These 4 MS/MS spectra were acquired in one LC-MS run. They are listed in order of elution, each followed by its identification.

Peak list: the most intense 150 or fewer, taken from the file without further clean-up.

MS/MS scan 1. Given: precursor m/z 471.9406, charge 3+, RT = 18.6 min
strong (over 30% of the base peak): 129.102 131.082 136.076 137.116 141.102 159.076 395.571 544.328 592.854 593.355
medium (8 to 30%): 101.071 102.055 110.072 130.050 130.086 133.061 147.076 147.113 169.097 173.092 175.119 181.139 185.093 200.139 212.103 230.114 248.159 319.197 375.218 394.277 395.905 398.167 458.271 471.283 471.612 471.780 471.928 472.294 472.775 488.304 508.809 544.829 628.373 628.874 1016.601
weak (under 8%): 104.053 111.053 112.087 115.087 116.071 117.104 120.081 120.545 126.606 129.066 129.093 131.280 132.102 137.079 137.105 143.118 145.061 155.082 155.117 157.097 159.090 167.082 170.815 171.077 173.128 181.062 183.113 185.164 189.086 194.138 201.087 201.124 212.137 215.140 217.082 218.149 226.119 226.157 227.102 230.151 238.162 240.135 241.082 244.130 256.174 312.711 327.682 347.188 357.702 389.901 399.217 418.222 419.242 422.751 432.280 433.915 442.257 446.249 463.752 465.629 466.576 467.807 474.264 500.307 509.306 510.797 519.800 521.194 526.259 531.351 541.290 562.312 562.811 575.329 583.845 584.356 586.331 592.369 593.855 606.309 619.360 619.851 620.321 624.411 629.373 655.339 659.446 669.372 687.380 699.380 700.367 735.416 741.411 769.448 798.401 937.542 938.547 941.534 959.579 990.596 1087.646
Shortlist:
1. SAAPAGGDKKVIATK | 99%
Modifications: none
Error: +0.9 ppm
Explained intensity: 56%
Source protein: Y-box-binding protein 1 (YBX1, P67809)
Fragment annotation:
- 147.113: y1
- 248.159: y2
- 319.197: y3
- 432.280: y4
- 531.351: y5
- 659.446: y6
- 394.277: y7++
- 1016.601: y10
- 508.809: y10++
- 1087.646: y11
- 544.328: y11++
- 592.854: y12++
- 395.571: y12+++
- 628.373: y13++
- 159.076: b2
- 230.114: b3
- 129.102: y1-H2O
- 130.086: y1-NH3
- 230.151: y2-H2O
- 116.071: y2-NH3++
- 583.845: y12-H2O++
- 212.103: b3-H2O
- 131.082: a2
- 101.071: int AG-CO
- 129.066: int AG
- 141.102: int AP-CO
- 155.082: int AT-H2O
- 169.097: int AP
- 173.092: int AT
- 226.119: int PAG
- 240.135: int AAP
- 244.130: int DK
- 398.167: int PAGGD
- 526.259: int PAGGDK
- 395.905: y12+++ isotope
- 509.306: y10++ isotope
- 544.829: y11++ isotope
- 593.355: y12++ isotope
- 593.855: y12++ 2nd isotope
- 628.874: y13++ isotope
- 629.373: y13++ 2nd isotope

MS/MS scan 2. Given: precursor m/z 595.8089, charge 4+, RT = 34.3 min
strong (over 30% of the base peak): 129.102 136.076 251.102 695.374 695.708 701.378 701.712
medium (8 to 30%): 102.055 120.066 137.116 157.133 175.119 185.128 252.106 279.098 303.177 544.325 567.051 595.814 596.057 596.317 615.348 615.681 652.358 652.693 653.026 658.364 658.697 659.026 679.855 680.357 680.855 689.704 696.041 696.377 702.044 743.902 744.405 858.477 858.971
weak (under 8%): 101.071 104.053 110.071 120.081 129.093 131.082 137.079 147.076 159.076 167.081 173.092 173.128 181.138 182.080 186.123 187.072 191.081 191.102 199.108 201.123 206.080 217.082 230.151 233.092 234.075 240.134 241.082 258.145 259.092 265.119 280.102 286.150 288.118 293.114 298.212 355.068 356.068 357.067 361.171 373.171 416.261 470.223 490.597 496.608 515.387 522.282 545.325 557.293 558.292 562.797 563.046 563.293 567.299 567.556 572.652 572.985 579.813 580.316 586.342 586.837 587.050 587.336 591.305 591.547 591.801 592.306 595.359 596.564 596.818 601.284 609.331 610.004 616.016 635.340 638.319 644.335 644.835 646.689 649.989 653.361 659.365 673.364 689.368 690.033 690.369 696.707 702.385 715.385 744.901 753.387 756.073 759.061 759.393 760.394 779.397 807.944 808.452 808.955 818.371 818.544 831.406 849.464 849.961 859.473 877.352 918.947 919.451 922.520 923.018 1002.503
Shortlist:
1. DYEEKTKKAERELSEQIQR | 99%
Modifications: none
Error: +1.5 ppm
Explained intensity: 54%
Source protein: Ezrin (EZR, P15311)
Fragment annotation:
- 175.119: y1
- 303.177: y2
- 416.261: y3
- 544.325: y4
- 673.364: y5
- 579.813: y9++
- 644.335: y10++
- 679.855: y11++
- 743.902: y12++
- 807.944: y13++
- 858.477: y14++
- 572.652: y14+++
- 922.520: y15++
- 615.348: y15+++
- 658.364: y16+++
- 701.378: y17+++
- 567.051: y18++++
- 279.098: b2
- 918.947: b15++
- 286.150: y2-NH3
- 849.464: y14-H2O++
- 849.961: y14-NH3++
- 251.102: a2
- 591.305: precursor-H2O++++
- 591.547: precursor-NH3++++
- 173.128: int LS-CO
- 201.123: int LS
- 217.082: int SE
- 230.151: int KT
- 240.134: int EK-H2O
- 241.082: int EE-H2O
- 258.145: int EK
- 259.092: int EE
- 265.119: int YE-CO
- 293.114: int YE
- 101.071: immonium Q
- 102.055: immonium E
- 136.076: immonium Y
- 137.079: immonium Y isotope
- 252.106: a2 isotope
- 280.102: b2 isotope
- 545.325: y4 isotope
- 567.299: y18++++ isotope
- 567.556: y18++++ 2nd isotope
- 591.801: precursor-NH3++++ isotope
- 615.681: y15+++ isotope
- 616.016: y15+++ 2nd isotope
- 644.835: y10++ isotope
- 658.697: y16+++ isotope
- 659.026: y16+++ 2nd isotope
- 659.365: y16+++ 3rd isotope
- 680.357: y11++ isotope
- 680.855: y11++ 2nd isotope
- 701.712: y17+++ isotope
- 702.044: y17+++ 2nd isotope
- 702.385: y17+++ 3rd isotope
- 744.405: y12++ isotope
- 744.901: y12++ 2nd isotope
- 808.452: y13++ isotope
- 808.955: y13++ 2nd isotope
- 919.451: b15++ isotope
- 923.018: y15++ isotope

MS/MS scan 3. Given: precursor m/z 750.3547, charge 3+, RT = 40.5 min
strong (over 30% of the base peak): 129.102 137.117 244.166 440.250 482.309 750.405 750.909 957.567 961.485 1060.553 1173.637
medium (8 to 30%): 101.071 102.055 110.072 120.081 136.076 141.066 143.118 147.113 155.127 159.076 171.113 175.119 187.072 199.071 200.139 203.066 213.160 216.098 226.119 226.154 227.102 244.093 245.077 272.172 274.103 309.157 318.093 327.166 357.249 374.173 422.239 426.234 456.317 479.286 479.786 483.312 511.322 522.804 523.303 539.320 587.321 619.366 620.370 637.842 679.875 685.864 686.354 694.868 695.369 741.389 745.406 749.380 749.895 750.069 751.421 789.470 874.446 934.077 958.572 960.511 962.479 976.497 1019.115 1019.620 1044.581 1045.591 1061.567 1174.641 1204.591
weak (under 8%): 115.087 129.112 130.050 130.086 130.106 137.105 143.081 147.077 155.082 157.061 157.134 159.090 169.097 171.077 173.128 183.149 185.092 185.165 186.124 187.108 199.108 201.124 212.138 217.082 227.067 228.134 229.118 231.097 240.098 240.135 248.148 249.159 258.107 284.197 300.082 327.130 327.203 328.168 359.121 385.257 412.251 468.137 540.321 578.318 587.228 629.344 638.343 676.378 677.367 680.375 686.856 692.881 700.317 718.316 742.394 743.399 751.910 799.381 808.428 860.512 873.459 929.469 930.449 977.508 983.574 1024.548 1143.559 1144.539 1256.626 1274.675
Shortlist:
1. ADSDDENLNTESPAGLHPLPR isolated at M+1 | 90%
Modifications: none
Explained intensity: 30%
Source protein: Dysbindin domain-containing protein 1 (DBNDD1, Q9H9R9)
Fragment annotation:
- 175.119: y1
- 272.172: y2
- 385.257: y3
- 482.309: y4
- 619.366: y5
- 789.470: y7
- 860.512: y8
- 957.567: y9
- 479.286: y9++
- 522.804: y10++
- 1173.637: y11
- 587.321: y11++
- 1274.675: y12
- 637.842: y12++
- 694.868: y13++
- 808.428: y15++
- 187.072: b2
- 274.103: b3
- 422.239: y8-NH3++
- 578.318: y11-H2O++
- 685.864: y13-H2O++
- 686.354: y13-NH3++
- 159.076: a2
- 226.119: int PAG
- 300.082: int DSD-H2O
- 318.093: int DSD
- 359.121: int DEN
- 102.055: immonium E
- 110.072: immonium H
- 129.112: immonium R
- 479.786: y9++ isotope
- 483.312: y4 isotope
- 523.303: y10++ isotope
- 620.370: y5 isotope
- 638.343: y12++ isotope
- 686.856: y13-NH3++ isotope
- 695.369: y13++ isotope
- 958.572: y9 isotope
- 1174.641: y11 isotope

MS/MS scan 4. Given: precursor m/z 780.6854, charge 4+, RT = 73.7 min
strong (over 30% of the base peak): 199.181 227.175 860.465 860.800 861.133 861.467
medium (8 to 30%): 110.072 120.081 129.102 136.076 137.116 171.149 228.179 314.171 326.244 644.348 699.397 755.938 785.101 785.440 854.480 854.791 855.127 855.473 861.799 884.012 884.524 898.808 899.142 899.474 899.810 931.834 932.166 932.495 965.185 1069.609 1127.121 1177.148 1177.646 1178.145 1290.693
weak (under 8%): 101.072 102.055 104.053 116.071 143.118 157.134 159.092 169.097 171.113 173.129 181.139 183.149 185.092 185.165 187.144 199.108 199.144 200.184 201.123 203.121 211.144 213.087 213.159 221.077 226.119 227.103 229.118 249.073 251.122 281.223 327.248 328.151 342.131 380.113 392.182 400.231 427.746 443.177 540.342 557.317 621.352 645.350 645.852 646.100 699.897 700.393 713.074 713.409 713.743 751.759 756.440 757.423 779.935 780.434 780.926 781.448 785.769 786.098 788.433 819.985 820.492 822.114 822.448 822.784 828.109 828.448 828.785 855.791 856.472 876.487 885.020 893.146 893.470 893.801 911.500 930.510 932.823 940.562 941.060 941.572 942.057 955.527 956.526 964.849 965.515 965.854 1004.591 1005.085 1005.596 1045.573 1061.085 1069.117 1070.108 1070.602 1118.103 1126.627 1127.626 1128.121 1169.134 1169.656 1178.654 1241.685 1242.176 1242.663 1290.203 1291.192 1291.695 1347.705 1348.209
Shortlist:
1. LLVVDPETDEQLQKLGVQVREELLRAQ isolated at M+1 | 90%
Modifications: none
Explained intensity: 70%
Source protein: Na(+)/H(+) exchange regulatory cofactor NHE-RF1 (NHERF1, O14745)
Fragment annotation:
- 557.317: y9++
- 1241.685: y10
- 621.352: y10++
- 699.397: y12++
- 755.938: y13++
- 819.985: y14++
- 884.012: y15++
- 940.562: y16++
- 1004.591: y17++
- 1069.117: y18++
- 713.074: y18+++
- 1126.627: y19++
- 1177.148: y20++
- 785.101: y20+++
- 828.109: y21+++
- 1290.203: y22++
- 860.465: y22+++
- 1347.705: y23++
- 898.808: y23+++
- 931.834: y24+++
- 964.849: y25+++
- 227.175: b2
- 326.244: b3
- 540.342: b5
- 1118.103: y19-NH3++
- 930.510: b17-H2O++
- 199.181: a2
- 780.434: precursor++++
- 143.118: int LG-CO
- 171.113: int LG
- 171.149: int VV-CO
- 185.092: int DP-CO
- 185.165: int LV-CO
- 199.108: int PE-CO
- 199.144: int VV
- 213.087: int DP
- 213.159: int LV
- 227.103: int PE
- 314.171: int VVD
- 328.151: int PET
- 342.131: int DPE
- 443.177: int DPET
- 101.072: immonium Q
- 102.055: immonium E
- 200.184: a2 isotope
- 228.179: b2 isotope
- 327.248: b3 isotope
- 699.897: y12++ isotope
- 700.393: y12++ 2nd isotope
- 713.409: y18+++ isotope
- 713.743: y18+++ 2nd isotope
- 756.440: y13++ isotope
- 785.440: y20+++ isotope
- 785.769: y20+++ 2nd isotope
- 786.098: y20+++ 3rd isotope
- 820.492: y14++ isotope
- 828.448: y21+++ isotope
- 828.785: y21+++ 2nd isotope
- 860.800: y22+++ isotope
- 861.133: y22+++ 2nd isotope
- 861.467: y22+++ 3rd isotope
- 899.142: y23+++ isotope
- 899.474: y23+++ 2nd isotope
- 899.810: y23+++ 3rd isotope
- 932.166: y24+++ isotope
- 932.495: y24+++ 2nd isotope
- 932.823: y24+++ 3rd isotope
- 941.060: y16++ isotope
- 965.185: y25+++ isotope
- 965.515: y25+++ 2nd isotope
- 965.854: y25+++ 3rd isotope
- 1005.085: y17++ isotope
- 1127.121: y19++ isotope
- 1127.626: y19++ 2nd isotope
- 1128.121: y19++ 3rd isotope
- 1177.646: y20++ isotope
- 1178.145: y20++ 2nd isotope
- 1178.654: y20++ 3rd isotope
- 1348.209: y23++ isotope

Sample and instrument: Species of origin: Homo sapiens. SILAC-labelled cell lysates mixed, limited proteolysis with proteinase K followed by trypsin (double digestion) or trypsin only (single digestion); bottom-up LC-MS/MS on a Q Exactive, three technical injections per biological replicate. Experimental condition: strain: MCF-7; material: cell lysate; method: SILAC, Q Exactive; silac pair: MCF-7 vs MCF-7 control. Ions fragmented via HCD.